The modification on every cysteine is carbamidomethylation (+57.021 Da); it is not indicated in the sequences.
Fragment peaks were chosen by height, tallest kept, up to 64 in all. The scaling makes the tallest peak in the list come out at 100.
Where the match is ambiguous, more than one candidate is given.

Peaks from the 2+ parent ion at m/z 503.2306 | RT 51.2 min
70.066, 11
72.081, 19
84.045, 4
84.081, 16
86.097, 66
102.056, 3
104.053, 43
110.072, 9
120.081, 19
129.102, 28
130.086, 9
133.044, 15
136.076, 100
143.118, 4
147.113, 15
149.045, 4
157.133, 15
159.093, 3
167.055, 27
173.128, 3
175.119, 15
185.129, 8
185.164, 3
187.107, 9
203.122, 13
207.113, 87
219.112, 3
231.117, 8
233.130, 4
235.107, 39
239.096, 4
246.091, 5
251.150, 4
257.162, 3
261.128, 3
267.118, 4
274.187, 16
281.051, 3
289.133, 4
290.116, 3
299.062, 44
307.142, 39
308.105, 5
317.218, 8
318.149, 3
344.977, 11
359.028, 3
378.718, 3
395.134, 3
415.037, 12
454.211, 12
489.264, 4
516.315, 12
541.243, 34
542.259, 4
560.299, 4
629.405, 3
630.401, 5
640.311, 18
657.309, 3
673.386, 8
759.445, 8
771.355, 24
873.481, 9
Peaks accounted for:
y1 +K: 147.113
y2 +C: 307.142
y3 +F: 454.211
y4 +S: 541.243
y5 +V: 640.311
y6 +M: 771.355
b2 +AY: 235.107
y1-H2O: 129.102
y1-NH3: 130.086
y2-H2O: 289.133
y2-NH3: 290.116
a2: 207.113
VS internal: 187.107
MV-CO internal: 203.122
MV internal: 231.117
FC internal: 308.105
MVS internal: 318.149
V immonium: 72.081
K-NH3 immonium: 84.081
M immonium: 104.053
F immonium: 120.081
C(cam) immonium: 133.044
Y immonium: 136.076
Top hit: AYMVSFCK, 99%
Modifications: only the fixed ones; Formula: C45H68N10O12S2; Precursor error: +0.7 ppm; Intensity explained: 61%; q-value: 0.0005; Measured neutral mass: 1004.447 Da; Order not shown by the fragments: A1-Y2

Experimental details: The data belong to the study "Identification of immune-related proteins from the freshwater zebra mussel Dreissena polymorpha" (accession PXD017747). Species of origin: Dreissena polymorpha. The study looks for immune proteins of the zebra mussel Dreissena polymorpha by exposing pooled hemolymph ex vivo for 4 h to the protozoan Cryptosporidium parvum or to RNA poly I:C (a virus mimic), against unexposed controls. Hemocytes and plasma were analysed separately by label-free shotgun proteomics, with five replicates per condition and compartment. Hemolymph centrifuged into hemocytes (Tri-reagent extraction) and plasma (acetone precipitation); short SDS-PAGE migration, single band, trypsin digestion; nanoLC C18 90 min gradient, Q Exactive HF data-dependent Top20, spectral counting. The digesting enzyme was trypsin. The instrument used was Q Exactive HF.